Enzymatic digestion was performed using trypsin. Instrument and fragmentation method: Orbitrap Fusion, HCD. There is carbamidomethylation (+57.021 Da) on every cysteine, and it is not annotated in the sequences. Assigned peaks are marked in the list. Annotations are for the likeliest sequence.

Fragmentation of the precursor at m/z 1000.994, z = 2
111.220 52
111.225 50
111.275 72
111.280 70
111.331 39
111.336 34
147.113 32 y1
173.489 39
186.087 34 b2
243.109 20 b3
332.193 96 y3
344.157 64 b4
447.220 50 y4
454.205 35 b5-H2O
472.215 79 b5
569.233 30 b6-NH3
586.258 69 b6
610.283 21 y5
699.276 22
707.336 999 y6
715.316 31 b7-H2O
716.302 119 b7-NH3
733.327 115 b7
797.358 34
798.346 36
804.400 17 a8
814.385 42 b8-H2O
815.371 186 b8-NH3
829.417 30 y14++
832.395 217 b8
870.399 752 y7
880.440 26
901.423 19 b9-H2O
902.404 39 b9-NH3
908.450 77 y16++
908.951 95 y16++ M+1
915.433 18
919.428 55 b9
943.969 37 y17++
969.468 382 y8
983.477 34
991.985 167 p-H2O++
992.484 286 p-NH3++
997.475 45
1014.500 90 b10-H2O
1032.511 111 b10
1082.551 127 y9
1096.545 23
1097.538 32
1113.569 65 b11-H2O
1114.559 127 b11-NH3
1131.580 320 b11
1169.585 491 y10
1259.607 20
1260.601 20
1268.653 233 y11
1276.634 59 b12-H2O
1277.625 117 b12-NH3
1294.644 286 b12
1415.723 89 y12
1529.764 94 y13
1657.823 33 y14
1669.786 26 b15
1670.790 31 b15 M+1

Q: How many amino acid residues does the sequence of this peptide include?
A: 18 residues long.

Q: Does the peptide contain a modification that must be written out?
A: Negative.

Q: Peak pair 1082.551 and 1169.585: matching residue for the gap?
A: Spacing 87.034 -> serine (S), residue mass 87.032.

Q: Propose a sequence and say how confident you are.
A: {"NAGTQNFVSIVYPYDGQK": "high"}